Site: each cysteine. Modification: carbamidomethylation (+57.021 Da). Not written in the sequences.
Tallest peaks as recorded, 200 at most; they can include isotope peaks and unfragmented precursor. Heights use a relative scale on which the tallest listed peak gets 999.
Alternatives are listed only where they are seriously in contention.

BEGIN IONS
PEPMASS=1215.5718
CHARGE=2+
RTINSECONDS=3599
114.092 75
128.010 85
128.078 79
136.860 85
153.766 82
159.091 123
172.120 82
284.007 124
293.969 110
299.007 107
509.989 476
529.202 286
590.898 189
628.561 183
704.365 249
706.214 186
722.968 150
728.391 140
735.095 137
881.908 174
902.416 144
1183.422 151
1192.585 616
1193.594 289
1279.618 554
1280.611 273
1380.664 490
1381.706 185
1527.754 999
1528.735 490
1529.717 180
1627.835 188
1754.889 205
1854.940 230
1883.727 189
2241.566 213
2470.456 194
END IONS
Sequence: ESSGWQQVFTSPYLDWTIER via the M+1 peak
How sure: fairly high
Modifications: none | Chemical formula: C111H157N27O35 | Monoisotopic mass: 2428.1335 Da | Bond coverage: 4 of 19 | Source protein: BTB/POZ domain-containing protein KCTD3 (KCTD3, Q9Y597) | Neutral mass: 2429.129 Da (M+1 peak) | Residues the ladder does not order: E1-F9, P12-D15, W16-R20
Peak annotations:
- y9, 1192.585
- y10, 1279.618
- y11, 1380.664
- y9 isotope, 1193.594
- b5-H2O, 529.202
- y10 isotope, 1280.611
- y5, 704.365
- imm W, 159.091

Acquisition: The sample analysed here came from Homo sapiens. The digest was prepared with trypsin. For these spectra the fragmentation method was HCD.